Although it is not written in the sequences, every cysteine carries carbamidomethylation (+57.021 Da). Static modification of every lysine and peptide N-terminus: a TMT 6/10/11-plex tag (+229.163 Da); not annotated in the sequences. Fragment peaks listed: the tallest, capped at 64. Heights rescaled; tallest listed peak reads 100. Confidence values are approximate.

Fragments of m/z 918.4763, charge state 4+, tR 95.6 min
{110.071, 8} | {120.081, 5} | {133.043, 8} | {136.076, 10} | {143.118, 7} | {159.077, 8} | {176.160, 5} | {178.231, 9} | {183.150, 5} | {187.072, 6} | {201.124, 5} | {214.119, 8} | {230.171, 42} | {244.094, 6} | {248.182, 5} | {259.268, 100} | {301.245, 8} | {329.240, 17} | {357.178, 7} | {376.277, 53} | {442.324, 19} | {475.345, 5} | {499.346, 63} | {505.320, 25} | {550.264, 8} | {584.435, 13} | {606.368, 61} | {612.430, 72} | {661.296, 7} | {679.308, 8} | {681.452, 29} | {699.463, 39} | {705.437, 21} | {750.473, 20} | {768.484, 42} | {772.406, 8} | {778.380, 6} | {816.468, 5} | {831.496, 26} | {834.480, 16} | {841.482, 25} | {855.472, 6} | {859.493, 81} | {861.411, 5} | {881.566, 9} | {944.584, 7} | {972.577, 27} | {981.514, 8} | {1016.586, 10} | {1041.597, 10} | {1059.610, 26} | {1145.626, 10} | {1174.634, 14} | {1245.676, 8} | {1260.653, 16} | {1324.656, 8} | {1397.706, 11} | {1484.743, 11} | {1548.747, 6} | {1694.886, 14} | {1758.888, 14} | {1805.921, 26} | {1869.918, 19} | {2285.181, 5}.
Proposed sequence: VLGISCISNAAAGILDQPLSHDEVM[+15.9949]EVTEK
Posterior probability: 0.90
Other candidates: -
PTMs: oxidation on M25
Calculated mass: 3669.8999 Da
Measured neutral mass: 3669.876 Da
Residues whose order the peaks leave open: N9-A12, G13-Q17, P18-L19, S20-H21, D22-V24
Interpreted peaks:
859.493,b6
612.430,b4
499.346,b3
606.368,y3
376.277,y1
230.171,intact tag
699.463,b5
681.452,b5-H2O
972.577,b7
1059.610,b8
831.496,a6
505.320,y2
841.482,b6-H2O
705.437,y4
442.324,b2
1869.918,y14-NH3
329.240,b1
1260.653,y9-CH4SO
834.480,y5
1694.886,y13-CH4SO
1758.888,y13
584.435,a4
1397.706,y24-H2O²⁺
1484.743,y11-CH4SO
1016.586,y7-CH4SO
1041.597,b8-H2O
1145.626,y8-CH4SO
133.043,imm C(cam)
301.245,a1
110.071,imm H
214.119,int. AAA
550.264,int. PLSHD
1324.656,y9
981.514,y6
679.308,int. PLSHDE
944.584,a7
357.178,int. LDQ
1548.747,y11
244.094,int. DQ
816.468,y5-H2O
201.124,int. IS
2285.181,y18

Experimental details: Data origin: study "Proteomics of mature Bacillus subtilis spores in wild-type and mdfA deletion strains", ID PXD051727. Species of origin: Bacillus subtilis PY79. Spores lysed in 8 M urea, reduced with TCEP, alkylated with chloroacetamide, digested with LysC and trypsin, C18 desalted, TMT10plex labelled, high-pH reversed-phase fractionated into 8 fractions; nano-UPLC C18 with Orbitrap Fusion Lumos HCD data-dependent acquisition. The sample: strain: PY79; material: mature spores; extract: high pH reversed-phase peptide fraction; fraction: 3. The protein sample was treated with trypsin for digestion.